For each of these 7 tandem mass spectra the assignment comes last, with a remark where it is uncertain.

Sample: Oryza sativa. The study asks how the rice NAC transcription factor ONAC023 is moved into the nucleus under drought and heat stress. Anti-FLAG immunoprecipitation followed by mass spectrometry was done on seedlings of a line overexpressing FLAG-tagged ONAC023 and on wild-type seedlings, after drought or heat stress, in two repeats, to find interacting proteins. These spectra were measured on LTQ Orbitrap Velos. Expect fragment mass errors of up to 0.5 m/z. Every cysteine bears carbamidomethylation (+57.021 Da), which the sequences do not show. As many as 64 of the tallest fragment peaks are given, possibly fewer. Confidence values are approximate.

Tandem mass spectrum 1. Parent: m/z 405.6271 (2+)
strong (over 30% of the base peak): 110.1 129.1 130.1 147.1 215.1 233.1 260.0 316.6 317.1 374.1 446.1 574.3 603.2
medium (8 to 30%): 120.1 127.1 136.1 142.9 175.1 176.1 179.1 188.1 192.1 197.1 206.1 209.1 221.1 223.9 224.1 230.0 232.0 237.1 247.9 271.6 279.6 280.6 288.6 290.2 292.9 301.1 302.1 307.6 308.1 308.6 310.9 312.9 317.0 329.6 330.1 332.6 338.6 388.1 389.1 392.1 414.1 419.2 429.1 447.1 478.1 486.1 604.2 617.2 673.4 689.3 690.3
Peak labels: none
Candidate: unassigned

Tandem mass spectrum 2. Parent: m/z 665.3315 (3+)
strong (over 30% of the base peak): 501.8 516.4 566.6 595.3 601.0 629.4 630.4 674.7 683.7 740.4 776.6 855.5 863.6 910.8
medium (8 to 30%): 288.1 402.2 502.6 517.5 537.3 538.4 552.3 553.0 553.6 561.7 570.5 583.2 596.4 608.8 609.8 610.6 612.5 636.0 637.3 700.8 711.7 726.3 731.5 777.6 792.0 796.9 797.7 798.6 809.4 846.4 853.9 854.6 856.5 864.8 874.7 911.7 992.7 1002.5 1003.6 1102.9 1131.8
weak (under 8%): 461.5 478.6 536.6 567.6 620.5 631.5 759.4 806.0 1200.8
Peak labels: 516.4 is y4; 629.4 is y5 +L; 797.7 is y7 +AP; 854.6 is y8 +G; 553.0 is y10++ +IH; 609.8 is y11++ +I; 776.6 is y13++ +S(+79.97)S(+79.97); 1002.5 is b9; 501.8 is b9++; 570.5 is b10++ +H; 612.5 is y5-NH3; 1200.8 is y11-NH3; 517.5 is y4 isotope; 630.4 is y5 isotope; 798.6 is y7 isotope; 1003.6 is b9 isotope
Candidate: GLAEAS(+79.97)S(+79.97)IIHGAPLQIQK isolated at M+1 (probable)

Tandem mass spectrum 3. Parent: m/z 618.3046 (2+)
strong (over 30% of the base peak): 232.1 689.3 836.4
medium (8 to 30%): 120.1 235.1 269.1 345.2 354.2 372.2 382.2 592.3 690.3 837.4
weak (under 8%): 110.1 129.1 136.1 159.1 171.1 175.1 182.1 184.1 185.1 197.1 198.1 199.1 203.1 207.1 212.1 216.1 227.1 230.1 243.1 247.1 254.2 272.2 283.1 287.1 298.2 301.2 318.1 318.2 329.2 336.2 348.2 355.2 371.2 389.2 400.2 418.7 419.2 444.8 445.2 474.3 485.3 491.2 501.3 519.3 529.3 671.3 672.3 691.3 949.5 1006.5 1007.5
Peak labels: none
Candidate: none found

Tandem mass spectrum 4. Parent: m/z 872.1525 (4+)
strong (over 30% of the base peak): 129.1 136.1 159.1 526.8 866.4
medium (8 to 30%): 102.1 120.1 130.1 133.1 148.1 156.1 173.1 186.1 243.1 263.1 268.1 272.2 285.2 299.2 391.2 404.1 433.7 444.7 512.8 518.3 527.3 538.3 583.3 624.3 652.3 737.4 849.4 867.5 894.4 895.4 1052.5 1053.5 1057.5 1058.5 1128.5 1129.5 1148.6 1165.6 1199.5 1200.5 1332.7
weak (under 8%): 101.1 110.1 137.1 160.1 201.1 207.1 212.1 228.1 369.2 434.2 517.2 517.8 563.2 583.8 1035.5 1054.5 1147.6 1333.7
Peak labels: none
Candidate: no peptide assigned

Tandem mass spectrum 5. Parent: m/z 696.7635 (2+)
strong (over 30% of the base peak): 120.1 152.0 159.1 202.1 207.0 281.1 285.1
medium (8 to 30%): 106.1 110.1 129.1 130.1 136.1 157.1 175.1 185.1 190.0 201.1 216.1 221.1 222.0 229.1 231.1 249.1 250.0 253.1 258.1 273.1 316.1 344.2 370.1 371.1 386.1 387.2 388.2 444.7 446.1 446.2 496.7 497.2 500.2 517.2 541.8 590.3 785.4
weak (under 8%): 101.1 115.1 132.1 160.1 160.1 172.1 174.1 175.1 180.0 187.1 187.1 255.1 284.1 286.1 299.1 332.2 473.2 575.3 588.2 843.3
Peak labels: none
Candidate: not identified

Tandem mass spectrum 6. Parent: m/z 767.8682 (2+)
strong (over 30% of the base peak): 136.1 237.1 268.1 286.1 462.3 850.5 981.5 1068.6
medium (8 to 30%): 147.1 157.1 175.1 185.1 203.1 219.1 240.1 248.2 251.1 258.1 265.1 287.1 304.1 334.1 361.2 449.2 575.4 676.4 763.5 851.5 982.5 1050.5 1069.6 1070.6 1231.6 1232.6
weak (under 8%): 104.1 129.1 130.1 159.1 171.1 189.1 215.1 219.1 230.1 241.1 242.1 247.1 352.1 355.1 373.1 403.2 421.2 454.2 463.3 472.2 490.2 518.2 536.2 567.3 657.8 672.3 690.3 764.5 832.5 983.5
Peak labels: none
Candidate: no peptide assigned

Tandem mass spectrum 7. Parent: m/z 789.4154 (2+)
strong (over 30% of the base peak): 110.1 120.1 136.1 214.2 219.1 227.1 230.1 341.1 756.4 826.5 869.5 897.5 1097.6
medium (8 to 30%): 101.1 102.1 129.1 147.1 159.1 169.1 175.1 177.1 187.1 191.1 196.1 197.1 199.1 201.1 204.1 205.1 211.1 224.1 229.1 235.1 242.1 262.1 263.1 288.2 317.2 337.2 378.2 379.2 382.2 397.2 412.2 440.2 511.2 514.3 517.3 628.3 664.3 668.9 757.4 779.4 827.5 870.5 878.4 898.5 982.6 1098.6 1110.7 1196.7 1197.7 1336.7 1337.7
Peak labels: none
Candidate: no reliable match